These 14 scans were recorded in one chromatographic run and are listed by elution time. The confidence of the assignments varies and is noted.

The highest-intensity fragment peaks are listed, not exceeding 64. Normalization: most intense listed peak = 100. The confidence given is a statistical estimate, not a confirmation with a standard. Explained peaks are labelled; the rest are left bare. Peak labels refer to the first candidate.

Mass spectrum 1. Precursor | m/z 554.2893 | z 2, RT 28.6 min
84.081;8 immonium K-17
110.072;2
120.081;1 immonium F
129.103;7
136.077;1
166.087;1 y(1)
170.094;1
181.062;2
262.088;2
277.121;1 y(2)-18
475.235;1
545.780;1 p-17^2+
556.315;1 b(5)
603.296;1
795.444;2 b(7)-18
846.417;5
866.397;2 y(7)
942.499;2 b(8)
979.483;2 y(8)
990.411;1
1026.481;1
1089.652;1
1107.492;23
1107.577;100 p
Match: KLNEAKEEF (prob. 0.90)
PTMs: none; Formula: C49H78N12O17; Share of listed intensity explained: 72%; Species: Homo sapiens; Stretches of unproven order: N3-A5, K6-E8

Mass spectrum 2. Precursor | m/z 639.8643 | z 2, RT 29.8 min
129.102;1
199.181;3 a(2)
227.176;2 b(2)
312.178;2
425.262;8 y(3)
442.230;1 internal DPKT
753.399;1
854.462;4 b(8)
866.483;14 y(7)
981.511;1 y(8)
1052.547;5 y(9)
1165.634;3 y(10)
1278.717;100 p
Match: IIADPKTDHRL (prob. 0.99)
PTMs: none; Formula: C56H95N17O17; Share of listed intensity explained: 97%; Species: Homo sapiens; Stretches of unproven order: P5-D8, H9-L11

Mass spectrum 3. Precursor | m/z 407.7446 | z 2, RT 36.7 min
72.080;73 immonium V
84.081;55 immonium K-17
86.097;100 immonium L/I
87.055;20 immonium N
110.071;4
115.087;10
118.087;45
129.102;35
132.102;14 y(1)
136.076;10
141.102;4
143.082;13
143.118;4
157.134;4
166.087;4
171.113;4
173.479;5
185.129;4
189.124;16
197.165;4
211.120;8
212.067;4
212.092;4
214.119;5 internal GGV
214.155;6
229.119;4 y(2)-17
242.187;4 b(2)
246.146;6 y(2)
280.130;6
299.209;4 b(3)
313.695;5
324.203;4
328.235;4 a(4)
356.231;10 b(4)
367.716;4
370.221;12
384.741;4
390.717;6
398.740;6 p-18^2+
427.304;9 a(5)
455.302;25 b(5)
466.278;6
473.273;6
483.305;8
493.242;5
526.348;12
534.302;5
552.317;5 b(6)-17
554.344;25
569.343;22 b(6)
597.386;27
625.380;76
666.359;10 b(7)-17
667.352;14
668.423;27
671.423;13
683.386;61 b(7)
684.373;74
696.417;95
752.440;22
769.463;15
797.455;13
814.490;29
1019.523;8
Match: KLGGVNNI (prob. 0.99)
PTMs: none; Formula: C35H63N11O11; Share of listed intensity explained: 38%; Species: Homo sapiens; Stretches of unproven order: K1-L2

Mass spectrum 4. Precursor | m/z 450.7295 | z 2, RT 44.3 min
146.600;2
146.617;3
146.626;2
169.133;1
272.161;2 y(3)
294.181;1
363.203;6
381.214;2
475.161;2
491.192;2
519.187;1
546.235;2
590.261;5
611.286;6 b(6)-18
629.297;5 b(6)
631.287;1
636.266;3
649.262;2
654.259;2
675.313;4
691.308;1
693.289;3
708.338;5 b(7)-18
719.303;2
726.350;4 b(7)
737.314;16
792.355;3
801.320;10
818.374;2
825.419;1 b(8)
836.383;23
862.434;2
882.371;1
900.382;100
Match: TM(ox)PPVSPVG (prob. 0.85); PAVMETPVG (prob. 0.10)
More than one sequence is compatible with the scan.
PTMs: oxidation on M2; Formula: C39H65N9O13S; Share of listed intensity explained: 10%; Species: Homo sapiens; Stretches of unproven order: T1-S6

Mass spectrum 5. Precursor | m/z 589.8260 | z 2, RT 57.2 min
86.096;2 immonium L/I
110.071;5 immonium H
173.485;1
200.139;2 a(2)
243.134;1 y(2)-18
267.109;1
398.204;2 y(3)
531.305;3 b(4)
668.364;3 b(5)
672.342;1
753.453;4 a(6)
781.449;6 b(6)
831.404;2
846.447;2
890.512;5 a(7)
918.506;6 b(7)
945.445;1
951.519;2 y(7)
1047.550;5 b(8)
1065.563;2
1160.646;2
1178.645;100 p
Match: NLFRHLHEI (prob. 0.99)
PTMs: none; Formula: C54H83N17O13; Share of listed intensity explained: 92%; Species: Homo sapiens; Stretches of unproven order: N1-L2, F3-R4

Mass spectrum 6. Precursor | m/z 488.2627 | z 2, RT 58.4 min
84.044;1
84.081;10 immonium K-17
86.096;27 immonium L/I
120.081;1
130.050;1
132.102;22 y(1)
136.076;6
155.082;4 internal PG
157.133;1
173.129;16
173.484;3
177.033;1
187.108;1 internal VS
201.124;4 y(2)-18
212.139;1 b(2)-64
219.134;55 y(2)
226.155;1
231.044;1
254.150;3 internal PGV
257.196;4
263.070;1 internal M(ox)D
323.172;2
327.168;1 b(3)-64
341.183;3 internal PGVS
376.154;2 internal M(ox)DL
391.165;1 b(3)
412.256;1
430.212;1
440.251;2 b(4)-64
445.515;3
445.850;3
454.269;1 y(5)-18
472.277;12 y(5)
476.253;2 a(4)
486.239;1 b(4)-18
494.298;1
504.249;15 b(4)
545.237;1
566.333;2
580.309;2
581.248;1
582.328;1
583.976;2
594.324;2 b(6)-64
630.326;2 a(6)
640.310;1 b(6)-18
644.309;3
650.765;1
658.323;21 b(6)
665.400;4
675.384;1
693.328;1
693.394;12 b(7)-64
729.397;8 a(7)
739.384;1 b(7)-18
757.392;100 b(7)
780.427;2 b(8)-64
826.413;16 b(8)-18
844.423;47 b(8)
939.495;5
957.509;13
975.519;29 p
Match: KM(ox)DLPGVSI (prob. 0.99)
PTMs: oxidation on M2; Formula: C42H74N10O14S; Share of listed intensity explained: 83%; Species: Homo sapiens; Stretches of unproven order: K1-D3, P5-G6

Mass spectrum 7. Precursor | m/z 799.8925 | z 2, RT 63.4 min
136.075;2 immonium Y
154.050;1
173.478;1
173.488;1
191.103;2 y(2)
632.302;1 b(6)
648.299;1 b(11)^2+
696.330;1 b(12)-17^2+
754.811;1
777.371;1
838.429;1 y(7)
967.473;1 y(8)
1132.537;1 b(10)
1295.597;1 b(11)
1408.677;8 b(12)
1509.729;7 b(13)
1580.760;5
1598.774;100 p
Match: SM(ox)GNLLEKENYLTA (prob. 0.90)
PTMs: oxidation on M2; Formula: C68H111N17O25S; Share of listed intensity explained: 92%; Species: Homo sapiens; Stretches of unproven order: S1-L6, K8-N10

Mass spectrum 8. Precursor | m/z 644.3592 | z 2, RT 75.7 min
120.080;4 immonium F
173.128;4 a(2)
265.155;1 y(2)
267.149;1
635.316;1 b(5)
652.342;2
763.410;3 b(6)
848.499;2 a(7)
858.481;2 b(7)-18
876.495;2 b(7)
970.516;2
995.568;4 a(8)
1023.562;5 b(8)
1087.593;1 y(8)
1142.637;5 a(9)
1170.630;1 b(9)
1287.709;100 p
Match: SIYRDKLFFV (prob. 0.99)
PTMs: none; Formula: C63H94N14O15; Share of listed intensity explained: 96%; Species: Homo sapiens; Stretches of unproven order: S1-I2, Y3-D5

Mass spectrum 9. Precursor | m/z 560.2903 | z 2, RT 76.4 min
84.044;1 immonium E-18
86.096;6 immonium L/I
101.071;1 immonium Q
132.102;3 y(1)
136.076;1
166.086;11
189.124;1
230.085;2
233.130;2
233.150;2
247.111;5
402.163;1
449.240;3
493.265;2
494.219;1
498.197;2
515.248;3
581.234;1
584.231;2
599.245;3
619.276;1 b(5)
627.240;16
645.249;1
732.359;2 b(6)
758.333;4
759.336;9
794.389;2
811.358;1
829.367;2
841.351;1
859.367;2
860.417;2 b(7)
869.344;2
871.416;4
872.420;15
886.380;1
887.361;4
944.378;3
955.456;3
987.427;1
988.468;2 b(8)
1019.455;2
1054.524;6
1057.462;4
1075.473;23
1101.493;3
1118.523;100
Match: TLQM(ox)ELQQI (prob. 0.45); TQM(ox)ELLQAGL (prob. 0.40)
More than one sequence is compatible with the scan.

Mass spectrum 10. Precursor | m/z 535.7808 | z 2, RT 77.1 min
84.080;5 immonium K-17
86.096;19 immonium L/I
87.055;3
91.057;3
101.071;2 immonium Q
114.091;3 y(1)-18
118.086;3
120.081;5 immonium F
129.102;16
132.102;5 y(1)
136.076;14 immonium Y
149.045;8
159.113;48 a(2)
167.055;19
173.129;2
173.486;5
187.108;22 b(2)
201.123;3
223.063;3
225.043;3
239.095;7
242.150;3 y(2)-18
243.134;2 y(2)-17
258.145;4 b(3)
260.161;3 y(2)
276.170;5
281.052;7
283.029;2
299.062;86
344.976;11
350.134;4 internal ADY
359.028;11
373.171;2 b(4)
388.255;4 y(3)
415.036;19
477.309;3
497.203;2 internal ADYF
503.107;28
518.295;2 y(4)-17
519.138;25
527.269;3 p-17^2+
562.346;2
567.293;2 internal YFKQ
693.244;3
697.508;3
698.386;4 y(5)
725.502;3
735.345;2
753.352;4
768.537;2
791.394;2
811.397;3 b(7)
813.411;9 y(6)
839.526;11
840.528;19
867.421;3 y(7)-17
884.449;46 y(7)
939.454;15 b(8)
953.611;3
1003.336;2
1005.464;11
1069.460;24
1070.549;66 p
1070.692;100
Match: SVADYFKQI (prob. 0.99)
PTMs: none; Formula: C50H75N11O15; Share of listed intensity explained: 39%; Species: Homo sapiens; Stretches of unproven order: S1-V2, Y5-F6

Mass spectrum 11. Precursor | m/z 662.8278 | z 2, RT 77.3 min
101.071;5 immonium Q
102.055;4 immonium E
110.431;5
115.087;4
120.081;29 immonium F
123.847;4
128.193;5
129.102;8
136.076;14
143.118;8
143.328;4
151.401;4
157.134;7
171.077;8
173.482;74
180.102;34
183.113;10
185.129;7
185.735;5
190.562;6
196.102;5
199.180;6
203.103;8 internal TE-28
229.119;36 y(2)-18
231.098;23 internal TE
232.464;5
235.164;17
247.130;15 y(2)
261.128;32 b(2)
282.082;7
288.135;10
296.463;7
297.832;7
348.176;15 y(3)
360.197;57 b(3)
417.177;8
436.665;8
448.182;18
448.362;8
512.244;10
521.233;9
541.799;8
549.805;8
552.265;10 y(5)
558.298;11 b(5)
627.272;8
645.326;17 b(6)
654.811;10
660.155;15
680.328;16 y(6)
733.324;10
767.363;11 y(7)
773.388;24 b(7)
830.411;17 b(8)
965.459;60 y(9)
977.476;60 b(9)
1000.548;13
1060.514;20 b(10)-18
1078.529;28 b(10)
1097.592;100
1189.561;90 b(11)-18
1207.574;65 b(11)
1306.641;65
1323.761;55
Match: LM(ox)VPTSQGFTEV (prob. 0.99)
PTMs: oxidation on M2; Formula: C58H93N13O20S; Share of listed intensity explained: 51%; Species: Homo sapiens; Stretches of unproven order: L1-M2, P4-T5

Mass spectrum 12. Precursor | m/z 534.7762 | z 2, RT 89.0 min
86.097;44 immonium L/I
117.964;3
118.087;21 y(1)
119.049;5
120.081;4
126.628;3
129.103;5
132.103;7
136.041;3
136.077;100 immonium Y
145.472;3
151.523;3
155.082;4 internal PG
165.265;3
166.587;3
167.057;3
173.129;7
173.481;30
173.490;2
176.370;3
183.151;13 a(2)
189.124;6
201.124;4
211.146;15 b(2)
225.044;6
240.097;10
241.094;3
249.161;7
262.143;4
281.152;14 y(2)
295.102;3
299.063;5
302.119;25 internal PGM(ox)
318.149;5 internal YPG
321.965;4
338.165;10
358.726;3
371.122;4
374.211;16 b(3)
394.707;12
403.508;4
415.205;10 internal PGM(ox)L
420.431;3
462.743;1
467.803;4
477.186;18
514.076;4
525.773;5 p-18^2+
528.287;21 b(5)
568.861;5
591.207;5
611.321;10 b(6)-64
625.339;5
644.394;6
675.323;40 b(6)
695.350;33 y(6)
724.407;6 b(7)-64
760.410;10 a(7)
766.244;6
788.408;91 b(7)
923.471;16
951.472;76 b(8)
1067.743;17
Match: PLYPGM(ox)LYV (prob. 0.99)
PTMs: oxidation on M6; Formula: C52H77N9O13S; Share of listed intensity explained: 68%; Species: Homo sapiens; Stretches of unproven order: P1-L2, P4-G5

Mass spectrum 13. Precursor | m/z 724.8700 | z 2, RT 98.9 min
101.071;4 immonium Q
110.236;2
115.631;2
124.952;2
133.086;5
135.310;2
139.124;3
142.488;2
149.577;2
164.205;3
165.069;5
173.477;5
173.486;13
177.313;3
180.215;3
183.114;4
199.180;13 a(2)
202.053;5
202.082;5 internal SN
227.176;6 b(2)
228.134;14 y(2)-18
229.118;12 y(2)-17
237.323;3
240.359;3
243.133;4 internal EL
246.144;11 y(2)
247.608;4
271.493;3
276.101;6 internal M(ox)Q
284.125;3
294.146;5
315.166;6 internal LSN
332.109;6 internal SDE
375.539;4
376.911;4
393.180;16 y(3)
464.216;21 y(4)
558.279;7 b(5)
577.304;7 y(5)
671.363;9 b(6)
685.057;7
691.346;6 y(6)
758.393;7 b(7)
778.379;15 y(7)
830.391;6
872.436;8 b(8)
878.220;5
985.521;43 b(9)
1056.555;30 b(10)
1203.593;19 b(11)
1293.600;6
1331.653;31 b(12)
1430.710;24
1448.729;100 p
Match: LLSDELSNIAM(ox)QV (prob. 0.99)
PTMs: oxidation on M11; Formula: C61H105N15O23S; Share of listed intensity explained: 75%; Species: Homo sapiens; Stretches of unproven order: S3-E5

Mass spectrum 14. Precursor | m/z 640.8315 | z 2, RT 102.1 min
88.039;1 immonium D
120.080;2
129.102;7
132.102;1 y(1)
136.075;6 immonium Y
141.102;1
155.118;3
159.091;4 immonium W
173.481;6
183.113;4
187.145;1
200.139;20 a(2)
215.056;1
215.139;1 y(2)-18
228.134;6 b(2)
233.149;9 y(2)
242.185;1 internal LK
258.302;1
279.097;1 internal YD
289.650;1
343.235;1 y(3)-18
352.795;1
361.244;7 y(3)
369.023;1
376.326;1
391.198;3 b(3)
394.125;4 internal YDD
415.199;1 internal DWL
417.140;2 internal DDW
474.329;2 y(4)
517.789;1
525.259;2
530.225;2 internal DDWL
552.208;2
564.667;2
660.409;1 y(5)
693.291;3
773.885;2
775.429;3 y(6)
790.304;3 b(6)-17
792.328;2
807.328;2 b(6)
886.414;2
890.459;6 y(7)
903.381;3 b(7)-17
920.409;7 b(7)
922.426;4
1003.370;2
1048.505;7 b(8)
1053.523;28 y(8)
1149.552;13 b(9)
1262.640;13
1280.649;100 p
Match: NLYDDWLKTI (prob. 0.99)
PTMs: none; Formula: C60H89N13O18; Share of listed intensity explained: 79%; Species: Homo sapiens; Stretches of unproven order: N1-L2

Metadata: The sample analysed here came from Homo sapiens. Sample details: run type: fraction series; strain: SK-N-MC expressing HLA-A*02:01; material: cells; health: Ewing sarcoma; treatment: untreated; extract: HLA class I peptides (bb7.2 immunoprecipitation); fraction: 4. The experiment did not involve protease digestion of the sample. Spectrometer: Orbitrap Fusion.